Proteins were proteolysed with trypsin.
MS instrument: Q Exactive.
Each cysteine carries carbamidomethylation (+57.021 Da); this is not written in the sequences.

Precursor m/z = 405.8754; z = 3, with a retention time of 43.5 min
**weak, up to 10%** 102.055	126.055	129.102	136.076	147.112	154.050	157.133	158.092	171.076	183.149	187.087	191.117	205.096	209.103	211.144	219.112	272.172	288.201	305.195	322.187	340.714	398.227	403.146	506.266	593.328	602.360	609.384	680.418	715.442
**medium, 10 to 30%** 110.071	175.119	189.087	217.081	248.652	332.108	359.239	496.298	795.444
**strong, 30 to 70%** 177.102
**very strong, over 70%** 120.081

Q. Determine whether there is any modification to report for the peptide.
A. None.

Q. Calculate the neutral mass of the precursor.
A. 1214.604 Da, from (m/z − 1.00728) × 3.

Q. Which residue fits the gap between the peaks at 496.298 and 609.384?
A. gap=113.086; residue=leucine or isoleucine (L/I); residue mass=113.084

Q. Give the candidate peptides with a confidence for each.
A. GFSEDAIHALR - 99%

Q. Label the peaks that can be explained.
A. 102.055 is immonium E, 110.071 is immonium H, 120.081 is immonium F, 158.092 is y1-NH3, 175.119 is y1, 177.102 is a2, 187.087 is b2-H2O, 189.087 is internal SE-CO, 205.096 is b2, 209.103 is internal HA, 217.081 is internal SE, 248.652 is y4²⁺, 288.201 is y2, 305.195 is y5²⁺, 322.187 is internal AIH, 332.108 is internal SED, 340.714 is y6²⁺, 359.239 is y3, 398.227 is y7²⁺, 403.146 is internal SEDA, 496.298 is y4, 506.266 is y9²⁺, 609.384 is y5, 680.418 is y6, 795.444 is y7